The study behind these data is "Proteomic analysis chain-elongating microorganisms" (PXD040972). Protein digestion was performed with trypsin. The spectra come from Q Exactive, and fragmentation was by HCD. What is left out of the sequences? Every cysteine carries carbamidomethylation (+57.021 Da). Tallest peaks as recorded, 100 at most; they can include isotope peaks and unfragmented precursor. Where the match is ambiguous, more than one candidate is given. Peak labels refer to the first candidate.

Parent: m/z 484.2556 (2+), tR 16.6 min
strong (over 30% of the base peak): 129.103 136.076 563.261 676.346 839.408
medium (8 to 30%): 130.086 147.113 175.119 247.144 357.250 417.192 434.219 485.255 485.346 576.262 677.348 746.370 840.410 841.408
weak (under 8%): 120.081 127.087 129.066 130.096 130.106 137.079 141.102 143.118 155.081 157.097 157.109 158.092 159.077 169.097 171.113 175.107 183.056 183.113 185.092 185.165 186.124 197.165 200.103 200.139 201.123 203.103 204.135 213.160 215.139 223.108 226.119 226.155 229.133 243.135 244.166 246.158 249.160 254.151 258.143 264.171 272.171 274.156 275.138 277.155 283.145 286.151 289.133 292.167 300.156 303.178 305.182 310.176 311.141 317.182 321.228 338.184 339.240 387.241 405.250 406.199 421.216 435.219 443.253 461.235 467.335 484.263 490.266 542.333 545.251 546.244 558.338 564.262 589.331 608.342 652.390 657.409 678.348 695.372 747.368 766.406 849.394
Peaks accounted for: 175.119 y1 | 246.158 y2 | 303.178 y3 | 434.219 y4 | 563.261 y5 | 676.346 y6 | 839.408 y7 | 292.167 b2 | 405.250 b3 | 157.109 y1-H2O | 158.092 y1-NH3 | 229.133 y2-NH3 | 286.151 y3-NH3 | 417.192 y4-NH3 | 545.251 y5-H2O | 274.156 b2-H2O | 275.138 b2-NH3 | 387.241 b3-H2O | 264.171 a2 | 129.066 internal-GA | 215.139 internal-IE-CO | 243.135 internal-IE | 249.160 internal-YI-CO | 277.155 internal-YI | 406.199 internal-YIE | 136.076 imm(Y) | 137.079 imm(Y) M+1 | 435.219 y4 M+1 | 564.262 y5 M+1 | 677.348 y6 M+1 | 678.348 y6 M+2 | 840.410 y7 M+1 | 841.408 y7 M+2
Potential peptides: {"KYIEMGAR": "confident, 99%"}
Mods: none | Elemental formula: C42H70N12O12S | Bonds covered: 7 of 7 | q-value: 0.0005